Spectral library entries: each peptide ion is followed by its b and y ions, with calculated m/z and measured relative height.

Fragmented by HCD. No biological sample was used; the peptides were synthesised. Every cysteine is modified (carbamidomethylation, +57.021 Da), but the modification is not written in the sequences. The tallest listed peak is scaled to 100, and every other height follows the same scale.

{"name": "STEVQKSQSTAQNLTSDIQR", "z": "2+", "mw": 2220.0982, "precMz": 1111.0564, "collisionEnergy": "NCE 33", "Mz": [1804.915,1676.856,1548.761,1502.745,1461.729,1333.671,1246.639,1145.591,1076.522,1074.554,1017.017,975.474,952.495,946.495,902.961,888.442,838.932,832.452,760.384,719.368,673.352,618.321,545.257,531.289,417.198,416.262,318.130,303.178,189.087,175.119], "h": [8,16,100,8,36,76,48,52,8,40,12,8,28,52,28,24,64,32,36,52,12,44,28,16,60,68,84,24,12,32], "annotation": ["y16+","y15+","y14+","b14+","y13+","y12+","y11+","y10+","b10+","y9+","y18++","b9+","y17++","y8+","y16++","b8+","y15++","y7+","b7+","y6+","b6+","y5+","b5+","y4+","b4+","y3+","b3+","y2+","b2+","y1+"]}

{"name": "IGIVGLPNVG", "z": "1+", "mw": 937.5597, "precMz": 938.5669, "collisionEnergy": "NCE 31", "Mz": [863.535,764.466,556.309,553.371,499.287,440.287,386.203,383.265,289.151,284.197,171.113], "h": [3,2,2,10,6,35,100,2,5,11,1], "annotation": ["b9+","b8+","y6+","b6+","y5+","b5+","y4+","b4+","y3+","b3+","b2+"]}

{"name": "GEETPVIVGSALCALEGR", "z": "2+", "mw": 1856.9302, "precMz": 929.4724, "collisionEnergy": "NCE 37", "Mz": [1441.783,1344.730,1245.662,1132.578,1033.510,976.488,889.456,818.419,726.367,705.335,613.283,545.304,474.267,417.162,361.183,316.114,232.140,187.071,175.119], "h": [53,7,46,80,100,21,7,11,2,10,5,9,3,7,4,10,23,34,10], "annotation": ["y14+","y13+","y12+","y11+","y10+","y9+","y8+","y7+","b7+","y6+","b6+","y5+","y4+","b4+","y3+","b3+","y2+","b2+","y1+"]}

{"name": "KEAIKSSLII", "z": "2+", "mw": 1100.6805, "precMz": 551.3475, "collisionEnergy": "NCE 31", "Mz": [973.593,970.593,857.509,844.550,744.425,660.429,570.361,485.800,442.266,429.258,329.182,258.145,245.186,132.102], "h": [15,26,100,21,15,8,23,34,41,26,8,18,55,30], "annotation": ["y9+","b9+","b8+","y8+","b7+","y6+","b5+","b9++","b4+","b8++","b3+","b2+","y2+","y1+"]}

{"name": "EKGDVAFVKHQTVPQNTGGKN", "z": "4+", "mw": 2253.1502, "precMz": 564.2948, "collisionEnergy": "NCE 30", "Mz": [889.963,846.436,832.941,815.401,747.367,720.386,718.348,670.852,666.345,620.328,600.299,590.289,572.291,555.630,529.262,512.944,480.593,476.246,457.738,447.570,430.193,408.204,375.199,318.177,261.156,258.145,238.627,133.061], "h": [5,4,7,83,8,54,7,14,7,3,7,40,7,5,8,6,5,25,3,12,3,100,29,4,5,3,3,10], "annotation": ["b16++","b8+","b15++","y8+","b7+","b13++","y7+","b12++","y19+++","b11++","b6+","y6+","y11++","b15+++","b5+","b14+++","b13+++","y5+","y9++","b12+++","b4+","y8++","y4+","y3+","y2+","b2+","y5++","y1+"]}

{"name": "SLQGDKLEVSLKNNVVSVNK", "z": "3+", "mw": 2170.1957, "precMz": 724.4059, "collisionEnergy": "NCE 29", "Mz": [1201.690,1170.636,1057.552,1001.574,986.047,970.520,956.031,922.018,906.497,873.479,871.452,862.981,835.994,813.446,771.946,763.912,759.436,742.409,715.404,706.891,650.883,645.393,601.349,557.833,546.325,501.291,447.256,360.224,329.182,261.156,201.123,147.113], "h": [20,30,20,30,70,50,10,100,10,100,30,20,20,20,20,30,30,30,20,20,30,20,20,10,50,30,70,20,20,100,60,30], "annotation": ["y11+","b11+","b10+","y9+","y18++","b9+","b18++","y17++","b17++","y8+","b8+","b16++","y15++","b15++","y14++","b14++","y7+","b7+","y13++","b13++","y12++","y6+","y11++","y10++","y5+","y9++","y4+","y3+","b3+","y2+","b2+","y1+"]}

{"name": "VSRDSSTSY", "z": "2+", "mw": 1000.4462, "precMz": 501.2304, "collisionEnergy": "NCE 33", "Mz": [902.385,820.380,815.353,733.348,632.300,545.268,458.236,343.209,269.113,187.108,182.081], "h": [11,54,3,50,24,10,5,3,57,3,100], "annotation": ["y8+","b8+","y7+","b7+","b6+","b5+","b4+","b3+","y2+","b2+","y1+"]}

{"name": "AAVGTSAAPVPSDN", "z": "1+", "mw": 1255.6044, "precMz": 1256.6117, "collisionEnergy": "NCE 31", "Mz": [825.446,726.378,699.331,629.325,628.294,558.288,531.241,432.173,400.219,248.088], "h": [5,5,12,12,26,9,5,100,4,4], "annotation": ["b10+","b9+","y7+","b8+","y6+","b7+","y5+","y4+","b5+","y2+"]}

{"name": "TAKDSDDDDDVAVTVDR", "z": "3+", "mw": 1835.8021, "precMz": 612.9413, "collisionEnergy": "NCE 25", "Mz": [1248.486,1177.449,1078.381,963.354,874.463,848.327,759.436,733.300,724.805,674.281,660.367,624.747,618.273,589.330,589.228,539.694,503.246,490.262,482.181,424.667,416.214,389.214,380.222,330.687,295.169,290.146,245.635,175.119,173.092], "h": [11,8,56,5,4,4,7,4,2,2,100,12,3,67,18,44,1,71,8,4,2,17,2,2,5,5,1,6,5], "annotation": ["b12+","b11+","b10+","b9+","y8+","b8+","y7+","b7+","b14++","b13++","y6+","b12++","b6+","y5+","b11++","b10++","b5+","y4+","b9++","b8++","b4+","y3+","y7++","y6++","y5++","y2+","y4++","y1+","b2+"]}